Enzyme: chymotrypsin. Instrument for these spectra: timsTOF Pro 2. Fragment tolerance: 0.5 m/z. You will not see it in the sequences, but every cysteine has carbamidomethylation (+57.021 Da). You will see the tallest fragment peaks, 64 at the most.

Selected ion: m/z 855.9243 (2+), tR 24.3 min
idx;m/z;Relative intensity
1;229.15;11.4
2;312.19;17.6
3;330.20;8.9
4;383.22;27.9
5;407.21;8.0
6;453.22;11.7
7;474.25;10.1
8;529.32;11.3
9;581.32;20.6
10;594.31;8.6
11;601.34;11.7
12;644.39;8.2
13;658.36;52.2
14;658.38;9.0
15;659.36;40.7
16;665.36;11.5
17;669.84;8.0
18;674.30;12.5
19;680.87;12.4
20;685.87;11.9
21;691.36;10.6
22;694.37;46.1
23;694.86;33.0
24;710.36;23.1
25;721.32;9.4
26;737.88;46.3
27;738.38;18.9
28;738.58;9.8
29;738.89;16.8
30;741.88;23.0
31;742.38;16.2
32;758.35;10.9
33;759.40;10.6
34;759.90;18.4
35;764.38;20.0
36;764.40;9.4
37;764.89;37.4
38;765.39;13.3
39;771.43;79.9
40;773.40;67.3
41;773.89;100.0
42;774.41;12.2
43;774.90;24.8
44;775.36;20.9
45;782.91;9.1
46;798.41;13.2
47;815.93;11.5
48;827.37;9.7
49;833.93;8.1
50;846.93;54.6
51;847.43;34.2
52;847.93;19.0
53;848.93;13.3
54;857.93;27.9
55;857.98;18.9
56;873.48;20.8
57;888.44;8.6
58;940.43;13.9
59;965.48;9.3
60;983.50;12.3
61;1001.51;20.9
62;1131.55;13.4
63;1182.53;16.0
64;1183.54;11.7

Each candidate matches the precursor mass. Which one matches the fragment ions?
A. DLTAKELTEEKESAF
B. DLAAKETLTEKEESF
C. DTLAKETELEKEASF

Candidate A: DLTAKELTEEKESAF.

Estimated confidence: firm, 99%
Peak assignments:
229.15  b2
312.19  b3-18
330.20  b3
383.22  b4-18
453.22  y4
529.32  b5
581.32  y5
658.36  b6
691.36  y12^2+
694.37  b12^2+
710.36  y6
737.88  b13^2+
741.88  y13^2+
771.43  b7
773.40  b14^2+
798.41  y14^2+
846.93  precursor-18^2+
940.43  y8
983.50  b9-18
1001.51  b9
1182.53  y10
1183.54  y10 13C